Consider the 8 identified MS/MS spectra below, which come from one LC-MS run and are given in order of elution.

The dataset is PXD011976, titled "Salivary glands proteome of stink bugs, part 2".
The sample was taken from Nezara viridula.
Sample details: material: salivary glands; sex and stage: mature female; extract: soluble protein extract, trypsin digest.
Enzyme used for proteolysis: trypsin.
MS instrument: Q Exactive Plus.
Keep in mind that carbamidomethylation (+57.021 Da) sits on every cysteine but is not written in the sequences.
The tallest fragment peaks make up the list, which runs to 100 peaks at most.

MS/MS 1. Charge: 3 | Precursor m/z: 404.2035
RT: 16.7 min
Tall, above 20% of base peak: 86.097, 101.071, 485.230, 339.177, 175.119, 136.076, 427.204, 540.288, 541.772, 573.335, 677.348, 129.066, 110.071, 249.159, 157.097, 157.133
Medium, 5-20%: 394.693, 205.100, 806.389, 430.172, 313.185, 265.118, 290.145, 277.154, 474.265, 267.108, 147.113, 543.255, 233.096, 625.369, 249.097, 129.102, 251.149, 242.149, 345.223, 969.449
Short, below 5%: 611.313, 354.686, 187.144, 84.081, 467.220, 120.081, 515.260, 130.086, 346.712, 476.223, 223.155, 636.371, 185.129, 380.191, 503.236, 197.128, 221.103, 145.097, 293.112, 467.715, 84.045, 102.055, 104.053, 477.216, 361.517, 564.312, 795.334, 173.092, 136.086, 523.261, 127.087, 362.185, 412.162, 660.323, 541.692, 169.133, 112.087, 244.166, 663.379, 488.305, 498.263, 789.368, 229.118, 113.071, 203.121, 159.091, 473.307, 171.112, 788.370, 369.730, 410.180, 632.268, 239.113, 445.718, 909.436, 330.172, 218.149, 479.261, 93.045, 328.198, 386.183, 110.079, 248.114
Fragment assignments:
y1 +R: 175.12
y2 +D: 290.15
y3 +H: 427.20
y4 +L: 540.29
y5 +H: 677.35
y5++: 339.18
y6 +E: 806.39
y7 +Y: 969.45
y7++: 485.23
y8++ +L: 541.77
y8+++: 361.52
b2 +GA: 129.07
b3 +L: 242.15
y3-NH3: 410.18
y3-H2O++: 205.10
y4-NH3: 523.26
y5-NH3: 660.32
y5-H2O++: 330.17
y6-NH3: 789.37
y6-H2O++: 394.69
y7-H2O++: 476.22
a2: 101.07
int. AL-CO: 157.13
int. AL: 185.13
int. HL-CO: 223.16
int. EH-CO: 239.11
int. EH-H2O: 249.10
int. LY-CO: 249.16
int. HL: 251.15
int. YE-CO: 265.12
int. EH: 267.11
int. LY: 277.15
int. YE: 293.11
int. EHL: 380.19
int. YEH-H2O: 412.16
int. YEH: 430.17
int. HLHD: 503.24
int. LYEH: 543.26
E-H2O immonium: 84.05
L/I immonium: 86.10
E immonium: 102.06
H immonium: 110.07
R-NH3 immonium: 112.09
Y immonium: 136.08
Candidate sequences:
- GALYEHLHDR - 0.99
Formula: C53H79N17O16 | Monoisotopic mass: 1209.5891 Da | Backbone bonds with an ion: 8 of 9 | Protein: Polypeptide N-acetylgalactosaminyltransferase (NEZAVI_LOCUS9430, A0A9P0HDS9) | Precursor neutral mass: 1209.589 Da

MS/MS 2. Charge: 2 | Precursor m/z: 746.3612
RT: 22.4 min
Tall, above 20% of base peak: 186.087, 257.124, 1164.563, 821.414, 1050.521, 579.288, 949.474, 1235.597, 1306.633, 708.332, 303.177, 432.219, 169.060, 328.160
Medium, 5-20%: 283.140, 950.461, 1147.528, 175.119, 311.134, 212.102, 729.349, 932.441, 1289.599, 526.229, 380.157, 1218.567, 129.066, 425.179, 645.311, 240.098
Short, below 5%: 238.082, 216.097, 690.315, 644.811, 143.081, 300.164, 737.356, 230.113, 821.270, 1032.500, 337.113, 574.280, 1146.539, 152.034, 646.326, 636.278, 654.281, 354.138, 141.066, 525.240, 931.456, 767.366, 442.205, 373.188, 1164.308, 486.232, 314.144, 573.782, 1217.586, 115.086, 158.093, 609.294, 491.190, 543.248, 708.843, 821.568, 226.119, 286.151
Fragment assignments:
y1 +R: 175.12
y2 +Q: 303.18
y3 +E: 432.22
y4 +F: 579.29
y5 +E: 708.33
y6 +L: 821.41
y7 +Q: 949.47
y8 +T: 1050.52
y9 +N: 1164.56
y10 +A: 1235.60
y11 +A: 1306.63
b2 +GQ: 186.09
b3 +A: 257.12
b4 +A: 328.16
b5 +N: 442.21
b6 +T: 543.25
y2-NH3: 286.15
y5-H2O: 690.32
y7-H2O: 931.46
y7-NH3: 932.44
y8-H2O: 1032.50
y9-NH3: 1147.53
y9-H2O++: 573.78
y10-H2O: 1217.59
y10-NH3: 1218.57
y10-H2O++: 609.29
y11-NH3: 1289.60
y11-H2O++: 644.81
y11-NH3++: 645.31
y12-H2O++: 708.84
b2-NH3: 169.06
b3-NH3: 240.10
b4-NH3: 311.13
b5-NH3: 425.18
b6-H2O: 525.24
b6-NH3: 526.23
b7-NH3: 654.28
b8-NH3: 767.37
a2: 158.09
a4: 300.16
precursor-H2O++: 737.36
int. AA-CO: 115.09
int. AA: 143.08
int. TQ-H2O: 212.10
int. NT: 216.10
int. TQ: 230.11
y9-H2O++ isotope: 574.28
Candidate sequences:
- GQAANTQLEFEQR - 0.99
Formula: C62H98N20O23 | Monoisotopic mass: 1490.7114 Da | Backbone bonds with an ion: 11 of 12 | Protein: Tr-type G domain-containing protein (NEZAVI_LOCUS9804, A0A9P0HEW7) | Precursor neutral mass: 1490.708 Da

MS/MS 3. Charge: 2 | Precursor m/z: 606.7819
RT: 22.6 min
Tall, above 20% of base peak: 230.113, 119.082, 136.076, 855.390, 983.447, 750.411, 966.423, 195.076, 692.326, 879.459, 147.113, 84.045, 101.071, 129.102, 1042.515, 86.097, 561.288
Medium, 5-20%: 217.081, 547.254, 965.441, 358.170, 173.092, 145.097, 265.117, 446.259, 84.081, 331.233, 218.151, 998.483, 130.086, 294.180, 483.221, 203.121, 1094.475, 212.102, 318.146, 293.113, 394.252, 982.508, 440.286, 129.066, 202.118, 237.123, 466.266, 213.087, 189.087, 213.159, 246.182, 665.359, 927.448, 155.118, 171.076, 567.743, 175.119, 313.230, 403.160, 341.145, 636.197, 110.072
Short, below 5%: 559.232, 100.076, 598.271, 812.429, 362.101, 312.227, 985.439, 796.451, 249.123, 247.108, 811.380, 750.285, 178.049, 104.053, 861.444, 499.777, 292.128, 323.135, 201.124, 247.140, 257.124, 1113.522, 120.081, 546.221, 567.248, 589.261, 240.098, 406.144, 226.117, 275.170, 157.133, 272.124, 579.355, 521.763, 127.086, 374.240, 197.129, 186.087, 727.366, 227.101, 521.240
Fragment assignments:
y1 +K: 147.11
y2 +A: 218.15
y3 +L: 331.23
y4 +D: 446.26
y5 +D: 561.29
y6 +M: 692.33
y7 +Y: 855.39
y8 +Q: 983.45
b2 +TQ: 230.11
b3 +Q: 358.17
b4 +Y: 521.24
y1-H2O: 129.10
y1-NH3: 130.09
y2-NH3: 201.12
y8-H2O: 965.44
y8-NH3: 966.42
y8-H2O++: 483.22
y9-NH3: 1094.48
y9-H2O++: 547.25
b2-H2O: 212.10
b2-NH3: 213.09
b3-NH3: 341.15
a2: 202.12
precursor-NH3++: 598.27
int. QQ: 257.12
int. QY: 292.13
int. MDD: 362.10
Q-NH3 immonium: 84.05
K-NH3 immonium: 84.08
L/I immonium: 86.10
Q immonium: 101.07
M immonium: 104.05
Y immonium: 136.08
Candidate sequences:
- TQQYMDDLAK - 0.99
Formula: C51H81N13O19S | Monoisotopic mass: 1211.5492 Da | Backbone bonds with an ion: 8 of 9 | Protein: Flavin-containing monooxygenase (NEZAVI_LOCUS5533, A0A9P0H417) | Precursor neutral mass: 1211.549 Da

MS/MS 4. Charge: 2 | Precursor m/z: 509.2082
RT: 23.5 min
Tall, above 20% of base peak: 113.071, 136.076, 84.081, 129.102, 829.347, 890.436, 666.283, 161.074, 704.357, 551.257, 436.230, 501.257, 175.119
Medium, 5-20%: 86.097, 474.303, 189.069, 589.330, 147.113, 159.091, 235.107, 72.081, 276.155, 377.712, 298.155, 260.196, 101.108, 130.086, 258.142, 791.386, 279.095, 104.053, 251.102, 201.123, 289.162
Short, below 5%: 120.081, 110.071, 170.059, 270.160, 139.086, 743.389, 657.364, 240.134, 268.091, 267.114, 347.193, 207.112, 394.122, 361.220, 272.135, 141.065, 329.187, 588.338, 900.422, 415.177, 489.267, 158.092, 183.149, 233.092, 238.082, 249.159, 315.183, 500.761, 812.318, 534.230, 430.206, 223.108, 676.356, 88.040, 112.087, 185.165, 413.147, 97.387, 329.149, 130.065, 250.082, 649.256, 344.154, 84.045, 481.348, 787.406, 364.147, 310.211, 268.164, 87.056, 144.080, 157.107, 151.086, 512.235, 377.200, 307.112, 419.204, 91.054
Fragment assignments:
y1 +R: 175.12
y2 +N: 289.16
y3 +F: 436.23
y4 +D: 551.26
y5 +D: 666.28
y6 +Y: 829.35
y6++: 415.18
b2 +GM: 189.07
y1-H2O: 157.11
y1-NH3: 158.09
y2-NH3: 272.14
y3-NH3: 419.20
y4-NH3: 534.23
y5-NH3: 649.26
y6-NH3: 812.32
a2: 161.07
int. YDD: 394.12
N immonium: 87.06
D immonium: 88.04
M immonium: 104.05
R-NH3 immonium: 112.09
F immonium: 120.08
Y immonium: 136.08
Candidate sequences:
- GMYDDFNR - 0.99
Formula: C43H60N12O15S | Monoisotopic mass: 1016.4022 Da | Backbone bonds with an ion: 6 of 7 | Protein: RNA-binding protein lark (NEZAVI_LOCUS15003, A0A9P0MWU7) | Precursor neutral mass: 1016.402 Da

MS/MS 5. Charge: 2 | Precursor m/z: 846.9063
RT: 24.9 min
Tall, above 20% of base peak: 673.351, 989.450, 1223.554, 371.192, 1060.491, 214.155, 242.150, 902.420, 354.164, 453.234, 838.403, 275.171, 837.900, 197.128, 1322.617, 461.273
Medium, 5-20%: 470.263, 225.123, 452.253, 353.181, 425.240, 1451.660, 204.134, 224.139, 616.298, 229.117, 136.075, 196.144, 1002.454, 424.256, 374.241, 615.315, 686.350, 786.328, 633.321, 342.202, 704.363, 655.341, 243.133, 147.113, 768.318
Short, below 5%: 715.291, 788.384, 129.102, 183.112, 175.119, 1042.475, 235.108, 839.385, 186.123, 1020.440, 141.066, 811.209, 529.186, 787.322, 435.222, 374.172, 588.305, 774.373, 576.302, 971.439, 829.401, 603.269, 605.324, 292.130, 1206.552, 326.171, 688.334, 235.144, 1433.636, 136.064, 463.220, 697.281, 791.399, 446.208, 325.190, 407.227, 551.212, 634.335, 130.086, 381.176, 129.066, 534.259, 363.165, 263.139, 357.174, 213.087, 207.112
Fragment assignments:
y1 +K: 147.11
y2 +G: 204.13
y3 +A: 275.17
y4 +V: 374.24
y5 +S: 461.27
y6 +D: 576.30
y7 +P: 673.35
y8 +D: 788.38
y10 +GG: 902.42
y11 +S: 989.45
y12 +A: 1060.49
y13 +Y: 1223.55
y14 +V: 1322.62
y15 +E: 1451.66
b2 +QL: 242.15
b3 +E: 371.19
b4 +V: 470.26
b5 +Y: 633.32
b6 +A: 704.36
b7 +S: 791.40
y1-H2O: 129.10
y1-NH3: 130.09
y2-H2O: 186.12
y7-H2O: 655.34
y11-H2O: 971.44
y12-H2O: 1042.48
y13-H2O++: 603.27
y15-H2O: 1433.64
b2-H2O: 224.14
b2-NH3: 225.12
b3-H2O: 353.18
b3-NH3: 354.16
b4-H2O: 452.25
b4-NH3: 453.23
b5-H2O: 615.32
b5-NH3: 616.30
b6-H2O: 686.35
b7-NH3: 774.37
b10-H2O: 1002.45
a2: 214.16
precursor-H2O++: 837.90
precursor-NH3++: 838.40
int. AG: 129.07
int. YA-CO: 207.11
int. DP: 213.09
int. EV: 229.12
int. YA: 235.11
int. VY-CO: 235.14
int. LE: 243.13
int. VY: 263.14
int. LEV: 342.20
int. EVYA: 463.22
Y immonium: 136.08
Candidate sequences:
- QLEVYASGGDPDSVAGK - 0.99
Formula: C72H113N19O28 | Monoisotopic mass: 1691.8002 Da | Backbone bonds with an ion: 14 of 16 | Protein: Eukaryotic translation initiation factor 3 subunit L (NEZAVI_LOCUS8420, A0A9P0HB90) | Precursor neutral mass: 1691.798 Da

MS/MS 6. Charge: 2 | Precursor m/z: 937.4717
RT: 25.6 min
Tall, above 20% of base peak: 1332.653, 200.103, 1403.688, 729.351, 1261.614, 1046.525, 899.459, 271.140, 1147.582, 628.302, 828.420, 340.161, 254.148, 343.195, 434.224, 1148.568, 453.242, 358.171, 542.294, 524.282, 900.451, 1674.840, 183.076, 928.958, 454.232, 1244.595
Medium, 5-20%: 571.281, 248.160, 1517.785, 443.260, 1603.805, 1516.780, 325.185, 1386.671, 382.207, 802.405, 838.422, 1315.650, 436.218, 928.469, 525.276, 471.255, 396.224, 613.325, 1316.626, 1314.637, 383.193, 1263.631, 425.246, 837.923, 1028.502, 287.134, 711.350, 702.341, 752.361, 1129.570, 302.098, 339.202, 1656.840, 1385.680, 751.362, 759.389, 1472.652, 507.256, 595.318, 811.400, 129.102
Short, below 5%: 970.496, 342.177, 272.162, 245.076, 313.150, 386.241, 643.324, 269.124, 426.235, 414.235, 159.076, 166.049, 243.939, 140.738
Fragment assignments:
y2 +TK: 248.16
y4 +GE: 434.22
y5 +H: 571.28
y6 +G: 628.30
y7 +T: 729.35
y9 +AV: 899.46
y11 +TF: 1147.58
y12 +N: 1261.61
y13 +A: 1332.65
y14 +A: 1403.69
y14++: 702.34
y15 +L: 1516.78
y16 +S: 1603.81
y16++: 802.41
y17 +A: 1674.84
y17++: 837.92
b2 +AQ: 200.10
b3 +A: 271.14
b4 +S: 358.17
b5 +L: 471.26
b6 +A: 542.29
b7 +A: 613.33
b9 +NT: 828.42
b11 +FA: 1046.53
y1-H2O: 129.10
y11-H2O: 1129.57
y12-NH3: 1244.60
y13-H2O: 1314.64
y14-H2O: 1385.68
y14-NH3: 1386.67
y17-H2O: 1656.84
b2-NH3: 183.08
b4-H2O: 340.16
b5-H2O: 453.24
b5-NH3: 454.23
b6-H2O: 524.28
b7-H2O: 595.32
b9-NH3: 811.40
a5: 443.26
precursor-H2O++: 928.47
precursor-NH3++: 928.96
int. AS: 159.08
int. ASL-H2O: 254.15
int. QAS-H2O: 269.12
int. ASL: 272.16
int. QAS: 287.13
int. ASLA: 343.20
y15 isotope: 1517.79
Candidate sequences:
- AQASLAANTFAVTGHGETK - 0.99
Formula: C80H128N24O28 | Monoisotopic mass: 1872.9330 Da | Backbone bonds with an ion: 15 of 18 | Protein: Transcription factor BTF3 (NEZAVI_LOCUS12639, A0A9P0MUR0) | Precursor neutral mass: 1872.929 Da

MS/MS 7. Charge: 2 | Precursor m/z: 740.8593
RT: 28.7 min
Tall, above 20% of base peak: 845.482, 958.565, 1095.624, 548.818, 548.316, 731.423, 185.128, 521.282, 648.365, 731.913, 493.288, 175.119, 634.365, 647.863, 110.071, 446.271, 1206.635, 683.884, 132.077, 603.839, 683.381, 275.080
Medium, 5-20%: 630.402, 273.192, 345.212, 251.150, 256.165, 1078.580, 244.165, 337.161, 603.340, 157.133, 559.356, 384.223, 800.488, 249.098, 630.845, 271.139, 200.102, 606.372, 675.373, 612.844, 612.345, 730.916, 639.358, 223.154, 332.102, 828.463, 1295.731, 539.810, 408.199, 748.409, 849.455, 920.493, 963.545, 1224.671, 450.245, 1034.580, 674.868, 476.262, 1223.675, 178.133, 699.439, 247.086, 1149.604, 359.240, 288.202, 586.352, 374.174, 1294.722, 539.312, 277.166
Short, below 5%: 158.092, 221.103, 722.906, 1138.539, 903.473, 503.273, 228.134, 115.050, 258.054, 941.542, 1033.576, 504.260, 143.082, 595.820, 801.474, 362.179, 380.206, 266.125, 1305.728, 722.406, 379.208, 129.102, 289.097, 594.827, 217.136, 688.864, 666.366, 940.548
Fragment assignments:
y2 +PK: 244.17
y3 +T: 345.21
y5 +QI: 586.35
y6 +L: 699.44
y7 +T: 800.49
y8 +Y: 963.55
y9 +D: 1078.58
y10 +A: 1149.60
y11 +G: 1206.64
b2 +NC: 275.08
b3 +G: 332.10
y1-H2O: 129.10
b2-NH3: 258.05
a2: 247.09
Candidate sequences:
- NCGADYTLQITPK - 0.90
Formula: C63H101N17O22S | Monoisotopic mass: 1479.7028 Da | Backbone bonds with an ion: 9 of 12 | Protein: Sorbitol dehydrogenase (NEZAVI_LOCUS14826, A0A9P0MX59) | Precursor neutral mass: 1479.704 Da
Probable co-eluting peptide: IAAQHLNTAISALR, charge 2, m/z 739.92; its peaks: y1 175.12, b2 185.13, b3 256.17, y2 288.20, y3 359.24, b4 384.22, y4 446.27, b5 521.28, y5 559.36, b6 634.37, b7 748.41, y8 845.48, b8 849.46, b9 920.49, y9 958.57, b10 1033.58, y10 1095.62, y11 1223.68, y12 1294.72

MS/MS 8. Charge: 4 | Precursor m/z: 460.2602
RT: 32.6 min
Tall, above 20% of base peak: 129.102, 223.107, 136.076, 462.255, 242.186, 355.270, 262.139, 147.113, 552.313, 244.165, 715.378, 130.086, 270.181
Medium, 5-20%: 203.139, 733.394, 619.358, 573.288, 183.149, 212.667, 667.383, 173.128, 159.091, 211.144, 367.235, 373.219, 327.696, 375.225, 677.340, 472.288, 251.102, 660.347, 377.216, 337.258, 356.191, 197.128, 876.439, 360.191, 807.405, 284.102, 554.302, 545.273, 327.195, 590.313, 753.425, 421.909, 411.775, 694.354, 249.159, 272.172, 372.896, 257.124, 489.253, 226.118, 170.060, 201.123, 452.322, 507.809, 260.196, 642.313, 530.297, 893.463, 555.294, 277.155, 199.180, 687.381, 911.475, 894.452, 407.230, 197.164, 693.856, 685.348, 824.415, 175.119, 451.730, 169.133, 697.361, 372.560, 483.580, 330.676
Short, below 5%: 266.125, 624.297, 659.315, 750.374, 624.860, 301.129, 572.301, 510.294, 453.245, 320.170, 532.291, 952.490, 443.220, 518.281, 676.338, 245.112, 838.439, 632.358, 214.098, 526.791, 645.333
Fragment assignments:
y1 +K: 147.11
y2 +D: 262.14
y3 +L: 375.23
y4 +S: 462.26
y5 +Q: 590.31
y6 +S: 677.34
y7 +F: 824.42
y9++ +HQ: 545.27
y11++ +SI: 645.33
y12++ +P: 693.86
b2 +LK: 242.19
b3 +I: 355.27
b4 +P: 452.32
b9++: 507.81
b11++ +FS: 624.86
y1-H2O: 129.10
y1-NH3: 130.09
y2-NH3: 245.11
y5-H2O: 572.30
y5-NH3: 573.29
y12-NH3++: 685.35
b3-H2O: 337.26
b3-H2O++: 169.13
int. PPSIH: 532.29
int. PPSIHQ: 660.35
y12++ isotope: 694.35
Candidate sequences:
- LKIPPSIHQFSQSLDK - 0.99
Formula: C84H136N22O24 | Monoisotopic mass: 1837.0098 Da | Backbone bonds with an ion: 12 of 15 | Protein: 60S ribosomal protein L7a (NEZAVI_LOCUS724, A0A9P0H139) | Precursor neutral mass: 1837.012 Da